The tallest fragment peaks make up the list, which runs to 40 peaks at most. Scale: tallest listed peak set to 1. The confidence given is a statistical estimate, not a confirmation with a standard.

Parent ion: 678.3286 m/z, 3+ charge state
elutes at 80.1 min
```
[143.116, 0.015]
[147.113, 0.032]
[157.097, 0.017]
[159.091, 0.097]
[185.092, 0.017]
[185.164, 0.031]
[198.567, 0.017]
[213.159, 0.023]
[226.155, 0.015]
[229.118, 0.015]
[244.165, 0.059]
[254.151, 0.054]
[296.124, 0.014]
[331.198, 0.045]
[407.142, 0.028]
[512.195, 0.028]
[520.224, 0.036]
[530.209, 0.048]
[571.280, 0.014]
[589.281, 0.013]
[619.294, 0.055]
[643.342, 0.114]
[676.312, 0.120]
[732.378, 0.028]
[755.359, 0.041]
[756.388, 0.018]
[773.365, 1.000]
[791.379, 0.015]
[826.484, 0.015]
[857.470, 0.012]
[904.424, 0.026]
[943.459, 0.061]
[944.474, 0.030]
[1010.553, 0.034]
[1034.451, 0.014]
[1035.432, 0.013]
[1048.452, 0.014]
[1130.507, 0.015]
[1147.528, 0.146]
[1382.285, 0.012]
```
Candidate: AC[+119.0041]LIVIDGWGIPSEESPK
Certainty: strong
PTMs: cysteinylation on C2
Elemental formula: C89H141N21O29S2
Calculated monoisotopic mass: 2031.9645 Da
Mass error: -0.3 ppm
Intensity explained: 79%
Bonds covered: 12 of 17
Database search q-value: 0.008
From protein: 2,3-bisphosphoglycerate-independent phosphoglycerate mutase (SMACR_03693, A0A8S9A4J1)
Position in protein: 7-24
Species: Sordaria macrospora
Observed mass: 2031.964 Da
Peak identities:
y1: 147.113
y2: 244.165
y3: 331.198
y5: 589.281
y6: 676.312
y7: 773.365
b3: 407.142
b4: 520.224
b5: 619.294
b6: 732.378
b8: 904.424
b10: 1147.528
y2-H2O: 226.155
y3-H2O++: 157.097
y7-H2O: 755.359
PS internal: 185.092
IV-CO internal: 185.164
IV internal: 213.159
ID internal: 229.118
PSEES internal: 530.209
immonium W: 159.091

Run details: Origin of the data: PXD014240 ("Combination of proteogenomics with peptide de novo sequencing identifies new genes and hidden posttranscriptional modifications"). The specimen is from Sordaria macrospora. The sample: strain: R19027 (wild type); genotype: wild type; genome: PRJNA391581; material: mycelium; time: 7 days; medium: BMM liquid medium; method: trypsin digestion, pH 8. Peptides were produced with trypsin as the protease.